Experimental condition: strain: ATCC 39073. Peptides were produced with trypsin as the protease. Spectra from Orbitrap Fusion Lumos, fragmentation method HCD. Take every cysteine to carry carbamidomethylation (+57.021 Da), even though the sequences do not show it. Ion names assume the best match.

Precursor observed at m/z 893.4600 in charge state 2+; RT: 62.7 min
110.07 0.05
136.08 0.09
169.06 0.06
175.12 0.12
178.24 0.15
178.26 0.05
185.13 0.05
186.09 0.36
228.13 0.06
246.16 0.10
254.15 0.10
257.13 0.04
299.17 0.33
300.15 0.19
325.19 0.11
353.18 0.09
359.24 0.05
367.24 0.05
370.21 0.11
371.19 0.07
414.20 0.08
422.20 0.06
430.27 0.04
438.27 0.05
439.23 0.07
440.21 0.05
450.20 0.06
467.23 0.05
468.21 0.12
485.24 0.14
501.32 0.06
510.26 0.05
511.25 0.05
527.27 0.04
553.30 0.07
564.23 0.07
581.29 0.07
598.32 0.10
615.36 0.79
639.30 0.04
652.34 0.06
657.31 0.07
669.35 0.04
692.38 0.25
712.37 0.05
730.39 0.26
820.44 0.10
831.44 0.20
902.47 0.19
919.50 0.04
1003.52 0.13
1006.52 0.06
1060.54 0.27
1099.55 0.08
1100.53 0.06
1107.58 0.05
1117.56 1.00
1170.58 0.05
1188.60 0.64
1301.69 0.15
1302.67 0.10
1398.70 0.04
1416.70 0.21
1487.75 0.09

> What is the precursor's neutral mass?
The m/z less the proton mass (1.00728), all multiplied by 2, is 1784.905 Da.

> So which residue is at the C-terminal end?
It is arginine (R).

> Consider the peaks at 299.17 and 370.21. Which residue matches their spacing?
Observed 71.04, residue mass 71.04, matched to alanine (A).

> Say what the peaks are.
175.12: y1+
246.16: y2+
359.24: y3+
430.27: y4+
501.32: y5+
615.36: y6+
730.39: y7+
831.44: y8+
902.47: y9+
1003.52: y10+
1060.54: y11+
1117.56: y12+
1188.60: y13+
1301.69: y14+
1416.70: y15+
1487.75: y16+
186.09: b2+
299.17: b3+
370.21: b4+
485.24: b5+
598.32: b6+
669.35: b7+
712.37: y7-H2O+
1099.55: y12-H2O+
1100.53: y12-NH3+
1398.70: y15-H2O+
169.06: b2-NH3+
353.18: b4-NH3+
467.23: b5-H2O+
468.21: b5-NH3+
581.29: b6-NH3+
652.34: b7-NH3+
185.13: internal LA
228.13: internal NL
257.13: internal NAA
371.19: internal ADLA
414.20: internal NLAD

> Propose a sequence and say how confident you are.
ANLADLAGGTATDNAAIAR
Reliability: very high

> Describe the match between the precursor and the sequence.
From the calculated m/z, 893.4581, an error of +2.1 ppm follows.

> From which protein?
Anthranilate phosphoribosyltransferase (trpD, Q2RIT6), residues 258 to 276 (shared; other genes: 1).